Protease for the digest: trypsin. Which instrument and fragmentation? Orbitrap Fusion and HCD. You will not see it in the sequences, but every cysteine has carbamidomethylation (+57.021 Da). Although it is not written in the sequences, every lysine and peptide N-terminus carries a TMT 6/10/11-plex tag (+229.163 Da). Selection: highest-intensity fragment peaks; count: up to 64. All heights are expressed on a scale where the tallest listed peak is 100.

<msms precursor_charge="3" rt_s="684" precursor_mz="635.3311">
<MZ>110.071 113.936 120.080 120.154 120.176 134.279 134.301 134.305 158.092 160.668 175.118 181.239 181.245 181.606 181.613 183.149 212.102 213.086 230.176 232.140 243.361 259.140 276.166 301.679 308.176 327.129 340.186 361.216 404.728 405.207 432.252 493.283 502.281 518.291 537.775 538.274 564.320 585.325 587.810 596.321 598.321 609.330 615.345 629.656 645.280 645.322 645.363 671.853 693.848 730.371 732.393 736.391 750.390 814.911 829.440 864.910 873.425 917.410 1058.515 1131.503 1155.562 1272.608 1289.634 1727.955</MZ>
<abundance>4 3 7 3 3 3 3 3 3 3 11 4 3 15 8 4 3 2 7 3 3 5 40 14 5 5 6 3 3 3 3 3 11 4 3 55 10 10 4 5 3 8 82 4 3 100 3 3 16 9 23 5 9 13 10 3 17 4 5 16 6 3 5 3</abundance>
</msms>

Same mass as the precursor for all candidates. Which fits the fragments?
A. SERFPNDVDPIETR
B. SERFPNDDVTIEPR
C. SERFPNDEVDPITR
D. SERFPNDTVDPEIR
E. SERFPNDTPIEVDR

Answer: A
Matching the b and y ions to the spectrum gives 18 for A, 10 for B, 8 for C, 6 for D and 6 for E.

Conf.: 99%
Assignments:
645.322 → b9^2
615.345 → y5
538.274 → b7^2
276.166 → y2
732.393 → b4-17
693.848 → b10^2
301.679 → b3^2
814.911 → b12^2
175.118 → y1
585.325 → b3-17
829.440 → y7
730.371 → y6
750.390 → b11^2
120.080 → imm(F)
1155.562 → y10
340.186 → internal PIE
1289.634 → b9
259.140 → y2-17
1058.515 → y9
308.176 → y5^2
327.129 → internal PND
629.656 → precursor-17^3
518.291 → y4
587.810 → b8^2
405.207 → y3
212.102 → internal PN
598.321 → y5-17
158.092 → y1-17
1272.608 → b9-17
213.086 → internal DP